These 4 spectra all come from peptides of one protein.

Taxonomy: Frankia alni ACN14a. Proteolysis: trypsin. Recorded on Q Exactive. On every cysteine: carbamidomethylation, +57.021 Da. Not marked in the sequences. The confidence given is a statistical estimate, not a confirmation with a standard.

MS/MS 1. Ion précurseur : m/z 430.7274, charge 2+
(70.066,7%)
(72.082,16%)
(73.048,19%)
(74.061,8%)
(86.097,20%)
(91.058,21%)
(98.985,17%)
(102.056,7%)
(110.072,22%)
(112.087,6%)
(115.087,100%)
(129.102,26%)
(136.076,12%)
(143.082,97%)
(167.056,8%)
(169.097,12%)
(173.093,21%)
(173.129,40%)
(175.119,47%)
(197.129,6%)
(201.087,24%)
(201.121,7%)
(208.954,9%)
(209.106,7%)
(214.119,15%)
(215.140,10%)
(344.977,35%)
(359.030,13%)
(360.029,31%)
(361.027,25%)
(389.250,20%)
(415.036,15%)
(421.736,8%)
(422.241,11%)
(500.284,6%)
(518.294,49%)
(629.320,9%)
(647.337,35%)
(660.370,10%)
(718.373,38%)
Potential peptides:
  AAAEETIR (99%)
Peak annotations:
ion	m/z
immonium T	74.061
immonium L/I	86.097
immonium E	102.056
immonium R-NH3	112.087
a2	115.087
b2	143.082
internal AE-CO	173.093
y1	175.119
internal TI-H2O	197.129
internal AE	201.087
b3	214.119
internal TI	215.140
y3	389.250
y4-H2O	500.284
y4	518.294
y5-H2O	629.320
y5	647.337
y6	718.373

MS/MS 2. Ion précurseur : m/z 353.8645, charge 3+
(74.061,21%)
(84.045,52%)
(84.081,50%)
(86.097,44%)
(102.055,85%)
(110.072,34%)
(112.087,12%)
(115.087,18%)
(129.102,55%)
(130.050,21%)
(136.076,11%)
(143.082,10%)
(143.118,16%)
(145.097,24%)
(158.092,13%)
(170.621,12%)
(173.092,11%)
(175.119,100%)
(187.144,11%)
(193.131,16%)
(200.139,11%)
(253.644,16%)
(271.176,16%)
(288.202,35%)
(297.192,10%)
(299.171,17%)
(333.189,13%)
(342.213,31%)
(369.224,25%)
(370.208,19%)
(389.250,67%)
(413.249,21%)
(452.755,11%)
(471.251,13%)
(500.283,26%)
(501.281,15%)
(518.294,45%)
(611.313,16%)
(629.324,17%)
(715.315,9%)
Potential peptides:
  AKAAAEETIR (99%)
Peak annotations:
ion	m/z
immonium T	74.061
immonium E-H2O	84.045
immonium K-NH3	84.081
immonium L/I	86.097
immonium E	102.055
immonium R-NH3	112.087
internal AA-CO	115.087
internal AA	143.082
y1-NH3	158.092
y1	175.119
b2	200.139
b3	271.176
y2	288.202
b4	342.213
y3	389.250
b5	413.249
y4-H2O	500.283
y4	518.294
y5-H2O	629.324

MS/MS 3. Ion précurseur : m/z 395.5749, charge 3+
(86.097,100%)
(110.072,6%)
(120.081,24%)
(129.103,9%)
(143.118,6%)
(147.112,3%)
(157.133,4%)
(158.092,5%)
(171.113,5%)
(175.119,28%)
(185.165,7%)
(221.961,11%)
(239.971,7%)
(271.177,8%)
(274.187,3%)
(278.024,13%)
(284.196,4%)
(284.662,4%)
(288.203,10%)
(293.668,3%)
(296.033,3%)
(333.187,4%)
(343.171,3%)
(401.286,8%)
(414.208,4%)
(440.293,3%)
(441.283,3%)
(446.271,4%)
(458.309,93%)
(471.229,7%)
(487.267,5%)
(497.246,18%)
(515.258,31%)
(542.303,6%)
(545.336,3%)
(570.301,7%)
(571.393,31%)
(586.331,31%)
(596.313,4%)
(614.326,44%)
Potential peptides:
  ARDATVIGLIR (99%)
Peak annotations:
ion	m/z
immonium L/I	86.097
internal IG-CO	143.118
y1-NH3	158.092
internal IG	171.113
y1	175.119
y2-NH3	271.177
internal IGL	284.196
y2	288.203
b3	343.171
y3	401.286
b4	414.208
y4-NH3	441.283
y4	458.309
b5-H2O	497.246
b5	515.258
y5	571.393
a6	586.331
b6-H2O	596.313
b6	614.326

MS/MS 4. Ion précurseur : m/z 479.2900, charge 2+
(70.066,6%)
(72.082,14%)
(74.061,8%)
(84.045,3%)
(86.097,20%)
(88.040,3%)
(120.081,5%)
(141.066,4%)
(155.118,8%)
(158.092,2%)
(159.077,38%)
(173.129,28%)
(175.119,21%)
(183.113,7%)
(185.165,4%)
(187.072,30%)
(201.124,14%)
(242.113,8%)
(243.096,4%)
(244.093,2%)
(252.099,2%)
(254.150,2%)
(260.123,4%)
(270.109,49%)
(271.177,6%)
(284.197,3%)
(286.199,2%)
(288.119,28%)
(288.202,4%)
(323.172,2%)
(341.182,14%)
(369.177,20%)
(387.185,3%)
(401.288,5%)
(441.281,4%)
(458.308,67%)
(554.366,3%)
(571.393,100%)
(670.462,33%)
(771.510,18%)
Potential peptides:
  DATVIGLIR (99%)
Peak annotations:
ion	m/z
immonium V	72.082
immonium T	74.061
immonium L/I	86.097
a1	88.040
y1-NH3	158.092
a2	159.077
internal TV-CO	173.129
y1	175.119
internal TV-H2O	183.113
b2	187.072
internal TV	201.124
a3	260.123
b3-H2O	270.109
y2-NH3	271.177
internal IGL	284.197
y5 2+	286.199
b3	288.119
y2	288.202
b4-H2O	369.177
b4	387.185
y3	401.288
y4-NH3	441.281
y4	458.308
y5-NH3	554.366
y5	571.393
y6	670.462
y7	771.510

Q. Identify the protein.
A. NAD(P)-binding domain-containing protein (FRAAL4276, Q0RHV5).

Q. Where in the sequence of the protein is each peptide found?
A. ARDATVIGLIR (22-32), DATVIGLIR (24-32), AKAAAEETIR (134-143), AAAEETIR (136-143).

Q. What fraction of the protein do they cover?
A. Out of 219 residues, 21; that is 10%.